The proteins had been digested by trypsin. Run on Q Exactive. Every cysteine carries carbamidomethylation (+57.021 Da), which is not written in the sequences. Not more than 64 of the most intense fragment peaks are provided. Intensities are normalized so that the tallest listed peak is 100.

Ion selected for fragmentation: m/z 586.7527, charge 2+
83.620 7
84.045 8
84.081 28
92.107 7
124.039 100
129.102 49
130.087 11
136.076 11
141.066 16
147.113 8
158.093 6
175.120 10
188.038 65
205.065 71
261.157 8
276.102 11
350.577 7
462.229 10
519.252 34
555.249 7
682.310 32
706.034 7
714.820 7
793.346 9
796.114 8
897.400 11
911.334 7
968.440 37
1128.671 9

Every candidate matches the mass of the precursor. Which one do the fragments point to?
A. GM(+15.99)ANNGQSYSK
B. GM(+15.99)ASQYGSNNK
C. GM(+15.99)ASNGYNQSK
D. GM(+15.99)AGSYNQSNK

B, peptide GM(+15.99)ASQYGSNNK.

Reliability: 99%
Matched peaks:
- b2, 205.065
- y1-18, 129.102
- y9, 968.440
- y5, 519.252
- y6, 682.310
- imm K-17, 84.081
- b2-64, 141.066
- b3, 276.102
- y8, 897.400
- y1-17, 130.087
- imm Y, 136.076
- y4, 462.229
- y7-17, 793.346
- y1, 147.113
- imm Q-17, 84.045
- y2, 261.157